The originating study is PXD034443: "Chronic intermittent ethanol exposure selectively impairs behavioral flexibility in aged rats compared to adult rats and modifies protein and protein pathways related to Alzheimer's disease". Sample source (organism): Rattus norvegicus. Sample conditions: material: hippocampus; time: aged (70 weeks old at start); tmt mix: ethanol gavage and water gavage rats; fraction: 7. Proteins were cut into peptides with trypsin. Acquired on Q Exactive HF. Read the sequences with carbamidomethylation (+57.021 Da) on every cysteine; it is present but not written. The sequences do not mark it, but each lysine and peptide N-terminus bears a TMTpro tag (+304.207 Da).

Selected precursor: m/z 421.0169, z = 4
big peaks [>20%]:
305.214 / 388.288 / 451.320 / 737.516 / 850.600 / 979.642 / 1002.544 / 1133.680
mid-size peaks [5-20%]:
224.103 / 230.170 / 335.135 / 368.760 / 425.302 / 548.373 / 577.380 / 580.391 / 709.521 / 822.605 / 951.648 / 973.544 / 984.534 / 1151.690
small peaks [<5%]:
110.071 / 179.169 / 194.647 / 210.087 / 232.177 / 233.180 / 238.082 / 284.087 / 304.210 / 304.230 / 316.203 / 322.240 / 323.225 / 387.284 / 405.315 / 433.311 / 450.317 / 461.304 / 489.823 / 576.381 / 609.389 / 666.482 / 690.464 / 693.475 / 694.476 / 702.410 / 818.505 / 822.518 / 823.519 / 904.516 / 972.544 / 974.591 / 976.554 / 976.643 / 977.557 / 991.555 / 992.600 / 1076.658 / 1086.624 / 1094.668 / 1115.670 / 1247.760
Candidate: KLED[Dehydrated]GPK
Match confidence: strong, 85%
Next best: none of these (very weak, 15%)
Error: -0.4 ppm | Matched intensity: 64%
Interpreted peaks:
- 451.320: y1
- 737.516: b1
- 850.600: b2
- 979.642: b3
- 305.214: tag ion
- 1133.680: b5
- 709.521: a1
- 822.605: a2
- 951.648: a3
- 548.373: y2
- 1115.670: b5-H2O
- 702.410: y4
- 1076.658: b4
- 284.087: int(ED[Dehydrated]G)
- 433.311: y1-H2O